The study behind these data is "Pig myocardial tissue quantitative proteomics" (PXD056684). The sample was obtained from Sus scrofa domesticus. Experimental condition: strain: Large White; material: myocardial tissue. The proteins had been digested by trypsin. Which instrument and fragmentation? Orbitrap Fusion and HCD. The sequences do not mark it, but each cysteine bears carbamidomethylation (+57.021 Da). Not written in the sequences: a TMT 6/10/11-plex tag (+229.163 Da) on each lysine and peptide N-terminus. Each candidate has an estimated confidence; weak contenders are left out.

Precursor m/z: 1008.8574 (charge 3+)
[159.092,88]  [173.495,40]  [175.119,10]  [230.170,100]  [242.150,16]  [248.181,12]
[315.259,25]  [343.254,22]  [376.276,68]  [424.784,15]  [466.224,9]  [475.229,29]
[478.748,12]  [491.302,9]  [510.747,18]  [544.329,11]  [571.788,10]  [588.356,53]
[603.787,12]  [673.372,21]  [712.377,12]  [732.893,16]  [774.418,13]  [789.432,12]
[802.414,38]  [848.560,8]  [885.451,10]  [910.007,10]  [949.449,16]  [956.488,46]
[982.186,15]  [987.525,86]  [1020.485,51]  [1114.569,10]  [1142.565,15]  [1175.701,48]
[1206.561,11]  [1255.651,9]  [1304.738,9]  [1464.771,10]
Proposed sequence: IGGSEEM[+15.9949]AWLQICEPTEKDK (confidence 0.99)
PTMs: oxidation on M7 | Formula: C123[13C]12H217N28[15N]3O42S2 | Cleavages seen: 14 of 19 | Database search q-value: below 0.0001 | Order not fixed by the main ion series: G2-S4, L10-Q11, P15-E17
Ion assignments: y(1)+ = 376.276; y(2)+ = 491.302; y(3)+ = 848.560; y(3)++ = 424.784; y(6)+ = 1175.701; y(6)++ = 588.356; y(7)+ = 1304.738; y(8)+ = 1464.771; y(8)++ = 732.893; y(9)++ = 789.432; y(11)++ = 910.007; b(1)+ = 343.254; b(4)+ = 544.329; b(5)+ = 673.372; b(6)+ = 802.414; b(7)+ = 949.449; b(8)+ = 1020.485; b(9)+ = 1206.561; b(7)-CH4SO+ = 885.451; b(8)-CH4SO+ = 956.488; b(9)-CH4SO+ = 1142.565; b(10)-CH4SO+ = 1255.651; a(1)+ = 315.259; a(6)+ = 774.418; parent-CH4SO+++ = 987.525; LQ internal = 242.150; W immonium = 159.092; intact tag = 230.170